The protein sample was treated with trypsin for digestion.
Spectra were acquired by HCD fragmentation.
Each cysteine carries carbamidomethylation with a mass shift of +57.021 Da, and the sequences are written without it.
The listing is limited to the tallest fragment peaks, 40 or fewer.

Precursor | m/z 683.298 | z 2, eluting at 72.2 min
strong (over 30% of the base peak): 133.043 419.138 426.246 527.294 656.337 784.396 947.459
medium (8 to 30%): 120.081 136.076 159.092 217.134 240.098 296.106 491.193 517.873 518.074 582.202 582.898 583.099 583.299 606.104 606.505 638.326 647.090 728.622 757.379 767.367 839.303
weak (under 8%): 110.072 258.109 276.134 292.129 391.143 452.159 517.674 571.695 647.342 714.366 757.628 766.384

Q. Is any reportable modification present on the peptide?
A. Yes. To report: cyclisation to pyroglutamate on the N-terminus.

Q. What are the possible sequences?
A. (pyro)-QFCYQETPGPR, probability 0.99

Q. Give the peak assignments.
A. {"120.081": "immonium F", "133.043": "immonium C(cam)", "136.076": "immonium Y", "240.098": "int(QE-H2O)", "258.109": "int(QE)", "292.129": "int(YQ)", "391.143": "a3+", "419.138": "b3+", "426.246": "y4+", "452.159": "int(CYQ)", "527.294": "y5+", "582.202": "b4+", "638.326": "y6-H2O+", "656.337": "y6+", "766.384": "y7-H2O+", "767.367": "y7-NH3+", "784.396": "y7+", "839.303": "b6+", "947.459": "y8+"}